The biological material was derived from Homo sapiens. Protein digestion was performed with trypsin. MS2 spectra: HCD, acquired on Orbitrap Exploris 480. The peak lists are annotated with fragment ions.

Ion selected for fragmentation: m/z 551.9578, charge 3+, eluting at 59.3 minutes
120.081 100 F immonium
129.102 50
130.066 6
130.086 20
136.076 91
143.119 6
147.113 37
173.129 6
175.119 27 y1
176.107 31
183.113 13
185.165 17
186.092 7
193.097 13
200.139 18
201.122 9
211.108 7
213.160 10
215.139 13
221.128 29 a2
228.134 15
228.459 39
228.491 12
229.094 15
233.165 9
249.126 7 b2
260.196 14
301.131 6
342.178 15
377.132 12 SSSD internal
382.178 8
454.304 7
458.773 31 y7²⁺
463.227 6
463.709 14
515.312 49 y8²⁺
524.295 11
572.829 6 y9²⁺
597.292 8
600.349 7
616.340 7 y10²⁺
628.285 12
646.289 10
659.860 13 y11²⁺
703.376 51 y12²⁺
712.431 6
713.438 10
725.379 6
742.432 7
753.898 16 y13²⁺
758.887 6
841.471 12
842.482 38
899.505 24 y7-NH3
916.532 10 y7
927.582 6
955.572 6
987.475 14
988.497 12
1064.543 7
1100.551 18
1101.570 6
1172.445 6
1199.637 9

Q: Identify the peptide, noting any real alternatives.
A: FTSSSDIPVEFIRR [99%]
Looks chimeric with: LNNLVLFDKATYDK, 3+, precursor 551.97. Ions: 147.113: y1, 228.134: b2, 342.178: b3, 597.292: y5, 725.379: y6, 987.475: y8, 1199.637: y10